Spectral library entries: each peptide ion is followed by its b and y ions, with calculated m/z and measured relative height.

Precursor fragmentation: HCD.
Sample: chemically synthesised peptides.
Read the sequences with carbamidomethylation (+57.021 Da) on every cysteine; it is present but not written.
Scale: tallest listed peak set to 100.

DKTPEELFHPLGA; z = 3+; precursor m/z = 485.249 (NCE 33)
147.076:63.1 <y2>;173.092:2.2 <b3++>;244.129:53.8 <b2>;260.160:6.7 <y3>;286.140:11.5 <b5++>
345.177:62.6 <b3>;350.661:4.5 <b6++>;357.213:100.0 <y4>;377.716:4.2 <y7++>;407.203:3.2 <b7++>
442.230:16.0 <b4>;494.272:14.4 <y5>;549.267:16.3 <b9++>;571.272:24.5 <b5>;641.341:41.1 <y6>
654.335:2.7 <b11++>;682.846:3.5 <b12++>;700.315:29.2 <b6>;754.425:19.8 <y7>;883.467:12.0 <y8>
960.467:6.9 <b8>;1097.526:4.7 <b9>

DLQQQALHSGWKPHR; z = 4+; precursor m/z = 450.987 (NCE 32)
175.119:60.5 <y1>;205.119:13.6 <y3++>;229.118:15.9 <b2>;312.178:10.9 <y2>;335.511:4.2 <y8+++>
357.177:3.6 <b3>;373.205:4.0 <y9+++>;396.884:8.5 <y10+++>;409.231:100.0 <y3>;434.233:33.3 <y7++>
439.571:4.2 <y11+++>;502.762:41.6 <y8++>;537.326:11.1 <y4>;559.304:19.2 <y9++>;594.823:29.6 <y10++>
658.852:12.9 <y11++>;723.405:7.7 <y5>;780.426:16.9 <y6>;867.458:21.4 <y7>;1004.517:4.5 <y8>

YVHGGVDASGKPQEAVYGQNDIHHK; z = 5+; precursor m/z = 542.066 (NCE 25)
147.113:4.5 <y1>;257.624:0.9 <b5++>;263.139:2.8 <b2>;267.661:2.7 <y4++>;284.172:9.5 <y2>
307.158:3.5 <b6++>;364.672:43.2 <b7++>;371.181:6.6 <y9+++>;382.196:2.8 <y6++>;400.190:20.5 <b8++>
400.198:20.5 <b3>;404.204:2.0 <y10+++>;421.231:5.0 <y3>;443.706:3.6 <b9++>;446.225:2.5 <y7++>
457.219:2.8 <b4>;474.736:20.4 <y8++>;475.897:4.0 <b14+++>;499.576:3.1 <b15+++>;514.241:13.7 <b5>
534.315:3.9 <y4>;536.265:4.0 <b11++>;545.934:11.7 <y14+++>;556.268:54.1 <y9++>;588.632:3.3 <y15+++>
605.802:21.5 <y10++>;607.639:45.9 <y16+++>;613.309:26.6 <b6>;636.650:100.0 <y17+++>;641.320:8.8 <y11++>
648.646:0.8 <b19+++>;648.820:2.0 <b13++>;649.342:4.7 <y5>;660.329:38.1 <y18+++>;686.661:1.0 <b20+++>
698.672:23.6 <y19+++>;705.842:3.6 <y12++>;713.341:10.8 <b14++>;728.336:32.1 <b7>;748.860:10.9 <b15++>
763.385:5.5 <y6>;769.871:1.1 <y13++>;798.394:7.1 <b16++>;799.373:10.6 <b8>;818.397:23.2 <y14++>
848.418:0.9 <y24+++>;891.443:1.3 <y7>;948.465:6.2 <y8>;1111.528:4.1 <y9>

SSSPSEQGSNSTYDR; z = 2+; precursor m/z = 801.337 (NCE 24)
175.071:0.8 <b2>;175.119:2.2 <y1>;262.103:1.0 <b3>;290.146:2.1 <y2>;359.156:0.5 <b4>
446.188:1.1 <b5>;453.209:2.9 <y3>;554.257:2.5 <y4>;575.231:3.3 <b6>;578.747:0.6 <y10++>
622.263:1.1 <y11++>;641.289:3.4 <y5>;670.789:100.0 <y12++>;703.289:3.3 <b7>;714.305:41.4 <y13++>
755.332:3.5 <y6>;757.821:0.8 <y14++>;760.311:0.8 <b8>;842.364:4.5 <y7>;847.343:0.6 <b9>
899.385:21.9 <y8>;961.386:0.4 <b10>;1027.444:14.9 <y9>;1048.418:0.9 <b11>;1149.465:0.7 <b12>
1156.487:5.1 <y10>;1243.519:4.6 <y11>;1340.571:8.6 <y12>;1427.603:1.4 <y13>

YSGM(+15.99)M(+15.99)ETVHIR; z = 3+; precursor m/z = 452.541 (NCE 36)
175.119:66.8 <y1>;213.135:16.5 <y3++>;251.103:11.2 <b2>;262.669:3.2 <y4++>;288.203:51.4 <y2>
313.193:6.3 <y5++>;377.714:2.7 <y6++>;425.262:100.0 <y3>;451.232:13.8 <y7++>;455.159:4.0 <b4>
524.330:56.1 <y4>;524.749:4.4 <y8++>;553.260:2.4 <y9++>;625.378:79.7 <y5>;754.421:61.4 <y6>
901.456:13.8 <y7>

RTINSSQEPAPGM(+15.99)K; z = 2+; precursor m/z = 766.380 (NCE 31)
147.113:7.6 <y1>;294.148:5.3 <y2>;351.170:3.0 <y3>;371.240:1.2 <b3>;448.222:68.1 <y4>
458.728:2.3 <b8++>;485.283:2.7 <b4>;507.254:2.4 <b9++>;519.260:3.2 <y5>;542.773:3.3 <b10++>
572.315:2.1 <b5>;591.299:1.3 <b11++>;616.312:27.6 <y6>;619.810:1.8 <b12++>;659.347:3.1 <b6>
693.328:1.3 <b13++>;745.355:2.7 <y7>;787.406:8.3 <b7>;916.448:56.8 <b8>;1013.501:4.0 <b9>
1084.538:100.0 <b10>;1238.612:7.1 <b12>;1274.604:1.2 <y12>;1375.652:1.3 <y13>;1385.648:3.2 <b13>

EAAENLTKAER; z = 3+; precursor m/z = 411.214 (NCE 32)
175.119:25.1 <y1>;201.087:33.2 <b2>;252.150:6.6 <y4++>;272.124:1.6 <b3>;302.674:16.0 <y5++>
304.162:11.0 <y2>;359.216:17.3 <y6++>;375.199:64.1 <y3>;416.238:46.0 <y7++>;480.759:41.9 <y8++>
503.294:53.9 <y4>;516.278:57.7 <y9++>;529.262:1.2 <b10++>;551.796:5.3 <y10++>;604.341:100.0 <y5>
717.425:23.5 <y6>;831.468:23.3 <y7>;857.436:0.8 <b8>;960.511:2.8 <y8>

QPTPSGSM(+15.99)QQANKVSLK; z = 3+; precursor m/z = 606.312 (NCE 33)
147.113:10.1 <y1>;226.119:10.2 <b2>;260.197:4.2 <y2>;327.166:3.8 <b3>;347.229:11.7 <y3>
446.297:3.8 <y4>;574.392:2.0 <y5>;625.332:3.4 <y11++>;653.843:10.6 <y12++>;688.435:3.1 <y6>
697.359:14.7 <y13++>;745.885:100.0 <y14++>;759.472:5.6 <y7>;796.409:12.4 <y15++>;844.935:6.2 <y16++>
887.531:3.2 <y8>;1015.589:2.2 <y9>

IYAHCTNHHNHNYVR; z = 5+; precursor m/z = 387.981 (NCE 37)
175.119:100.0 <y1>;219.129:4.1 <y3++>;274.187:51.2 <y2>;344.680:8.1 <y5++>;401.701:6.7 <y6++>
437.251:54.8 <y3>;470.231:15.5 <y7++>;530.236:5.0 <y12+++>;551.294:69.8 <y4>;646.306:5.8 <y10++>
688.353:39.8 <y5>;802.395:58.4 <y6>;939.454:28.1 <y7>